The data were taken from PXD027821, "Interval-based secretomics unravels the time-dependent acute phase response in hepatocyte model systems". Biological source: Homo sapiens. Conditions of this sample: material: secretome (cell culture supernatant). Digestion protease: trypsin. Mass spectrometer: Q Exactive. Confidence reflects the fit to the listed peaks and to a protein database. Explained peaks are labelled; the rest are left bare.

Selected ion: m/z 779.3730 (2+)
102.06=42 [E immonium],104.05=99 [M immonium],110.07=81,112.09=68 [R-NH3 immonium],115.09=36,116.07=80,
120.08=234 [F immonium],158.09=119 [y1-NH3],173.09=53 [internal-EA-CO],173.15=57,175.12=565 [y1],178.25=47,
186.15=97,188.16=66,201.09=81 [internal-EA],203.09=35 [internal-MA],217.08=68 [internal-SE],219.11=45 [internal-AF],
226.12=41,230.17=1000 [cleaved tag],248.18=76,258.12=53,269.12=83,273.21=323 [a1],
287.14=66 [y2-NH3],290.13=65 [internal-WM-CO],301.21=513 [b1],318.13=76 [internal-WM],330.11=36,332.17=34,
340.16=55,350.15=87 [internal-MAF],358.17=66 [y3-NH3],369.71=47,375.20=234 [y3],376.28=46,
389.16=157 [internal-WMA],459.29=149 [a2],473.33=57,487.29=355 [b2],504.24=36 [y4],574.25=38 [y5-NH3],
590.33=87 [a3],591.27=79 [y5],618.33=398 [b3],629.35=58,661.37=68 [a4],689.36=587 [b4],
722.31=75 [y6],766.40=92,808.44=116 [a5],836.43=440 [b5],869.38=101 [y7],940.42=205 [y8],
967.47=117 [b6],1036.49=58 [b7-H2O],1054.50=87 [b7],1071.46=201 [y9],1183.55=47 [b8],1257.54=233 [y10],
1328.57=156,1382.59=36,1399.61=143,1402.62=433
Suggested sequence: (tmt)-AWMAFMSEAER, 0.99
Intensity explained: 80% | Cleavages seen: 9 of 10 | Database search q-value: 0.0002 | Neutral mass: 1556.731 Da | Residues whose order the peaks leave open: A9-E10